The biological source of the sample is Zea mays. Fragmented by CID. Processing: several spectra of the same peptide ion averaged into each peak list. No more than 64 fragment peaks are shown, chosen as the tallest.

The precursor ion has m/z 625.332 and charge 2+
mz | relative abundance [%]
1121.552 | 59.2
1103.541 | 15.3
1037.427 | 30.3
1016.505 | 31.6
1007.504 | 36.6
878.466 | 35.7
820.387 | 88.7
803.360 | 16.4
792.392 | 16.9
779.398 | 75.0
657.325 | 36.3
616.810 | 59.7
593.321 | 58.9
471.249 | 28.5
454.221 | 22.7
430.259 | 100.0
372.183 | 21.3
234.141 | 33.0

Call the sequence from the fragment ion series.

Precursor: m/z 625.332; charge: 2+; neutral mass: 1248.649 Da.

Here is the y series, read from the C-terminus and starting from water plus a proton (19.018):
y2 234.141: +215.123 = a gap consistent with K + S
y4 430.259: +196.118 = a gap consistent with P + V
y5 593.321: +163.062 = Y
y6 779.398: +186.077 = W
y7 878.466: +99.068 = V
y8 1007.504: +129.038 = E
y9 1121.552: +114.048 = N
Gap between the last y ion and the whole peptide (MH+): 128.10 = K

The b series goes from the N-terminus, and its starting value is a proton (1.007):
b(n) 372.183: +371.176 = a gap, left open
b(n) 471.249: +99.066 = V
b(n) 657.325: +186.076 = W
b(n) 820.387: +163.062 = Y
b(n) 1016.505: +196.118 = a gap consistent with P + V
b(n) 1103.541: +87.036 = S
From the last b ion to the whole peptide (MH+, less water): 128.11 = K

These singly charged ions give only part of the sequence: KNEVWY[196.118]SK.

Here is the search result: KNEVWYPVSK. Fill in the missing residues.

- PV: calculated 196.121, observed 196.118
Peptide mass: 1248.650 Da (calculated).

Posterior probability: 99%
Assigned peaks: 234.141 [y2] | 372.183 [b3] | 430.259 [y4] | 454.221 [b4-NH3] | 471.249 [b4] | 593.321 [y5] | 616.810 [parent-NH3^2+] | 657.325 [b5] | 779.398 [y6] | 792.392 [a6] | 803.360 [b6-NH3] | 820.387 [b6] | 878.466 [y7] | 1007.504 [y8] | 1016.505 [b8] | 1103.541 [b9] | 1121.552 [y9]